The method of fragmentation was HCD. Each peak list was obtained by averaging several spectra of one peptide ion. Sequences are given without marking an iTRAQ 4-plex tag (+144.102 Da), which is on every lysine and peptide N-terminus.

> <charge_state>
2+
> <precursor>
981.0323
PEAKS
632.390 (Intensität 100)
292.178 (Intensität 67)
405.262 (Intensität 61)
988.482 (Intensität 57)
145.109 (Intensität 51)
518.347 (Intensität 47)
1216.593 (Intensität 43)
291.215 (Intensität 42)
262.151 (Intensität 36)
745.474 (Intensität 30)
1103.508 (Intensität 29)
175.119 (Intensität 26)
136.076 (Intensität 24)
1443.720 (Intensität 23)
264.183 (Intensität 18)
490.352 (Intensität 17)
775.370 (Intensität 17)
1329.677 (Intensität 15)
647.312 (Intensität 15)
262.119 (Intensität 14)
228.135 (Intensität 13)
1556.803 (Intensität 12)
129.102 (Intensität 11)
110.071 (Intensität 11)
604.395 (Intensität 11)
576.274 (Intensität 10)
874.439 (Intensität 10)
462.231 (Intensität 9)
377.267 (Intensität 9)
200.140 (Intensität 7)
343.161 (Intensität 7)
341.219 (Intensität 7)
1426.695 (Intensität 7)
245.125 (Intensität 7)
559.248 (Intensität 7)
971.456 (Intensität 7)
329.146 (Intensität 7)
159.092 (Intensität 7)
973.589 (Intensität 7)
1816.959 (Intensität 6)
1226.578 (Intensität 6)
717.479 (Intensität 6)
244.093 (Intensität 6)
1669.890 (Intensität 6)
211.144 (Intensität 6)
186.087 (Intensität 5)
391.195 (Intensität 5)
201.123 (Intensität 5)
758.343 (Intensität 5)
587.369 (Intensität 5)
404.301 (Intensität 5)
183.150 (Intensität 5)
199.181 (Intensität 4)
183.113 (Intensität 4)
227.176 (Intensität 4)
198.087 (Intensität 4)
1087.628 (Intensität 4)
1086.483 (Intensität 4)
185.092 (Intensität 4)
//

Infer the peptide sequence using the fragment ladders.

Precursor neutral mass is 1960.050 Da (m/z 981.0323, charge state 2+).

In the y series, reading runs from the C-terminus and begins at water plus a proton (19.018):
y1 175.119: +156.101 = R
y2 262.151: +87.032 = S
y3 391.195: +129.044 = E
y4 462.231: +71.036 = A
y5 576.274: +114.043 = N
y6 647.312: +71.038 = A
y7 775.370: +128.058 = Q
y8 874.439: +99.069 = V
y9 988.482: +114.043 = N
y10 1103.508: +115.026 = D
y11 1216.593: +113.085 = L/I
y12 1329.677: +113.084 = L/I
y13 1443.720: +114.043 = N
y14 1556.803: +113.083 = L/I
y15 1669.890: +113.087 = L/I
End of the y ladder to MH+: 291.17 = F with the terminal +144.10

b ladder (N-terminus first), start = proton (1.007):
b1 292.178: +291.171 = F with the terminal +144.10
b2 405.262: +113.084 = L/I
b3 518.347: +113.085 = L/I
b4 632.390: +114.043 = N
b5 745.474: +113.084 = L/I
b7 973.589: +228.115 = possibly D + L/I, or E + V
b8 1087.628: +114.039 = N

The matched peptide is FLLNILDNVQANAESR, calculated mass 1960.050 Da. Telling L from I takes more than these masses.

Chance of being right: 0.99
Matched peaks:
632.390	b4
292.178	b1
405.262	b2
988.482	y9
145.109	whole tag
518.347	b3
1216.593	y11
262.151	y2
745.474	b5
1103.508	y10
175.119	y1
1443.720	y13
264.183	a1
490.352	a3
775.370	y7
1329.677	y12
647.312	y6
228.135	int LN
1556.803	y14
604.395	a4
576.274	y5
874.439	y8
462.231	y4
377.267	a2
200.140	int LN-CO
343.161	int LDN
341.219	int LLN
1426.695	y13-NH3
245.125	y2-NH3
559.248	y5-NH3
971.456	y9-NH3
329.146	int DNV
973.589	b7
717.479	a5
1669.890	y15
186.087	int AN
391.195	y3
758.343	y7-NH3
199.181	int LL-CO
227.176	int LL
1087.628	b8
1086.483	y10-NH3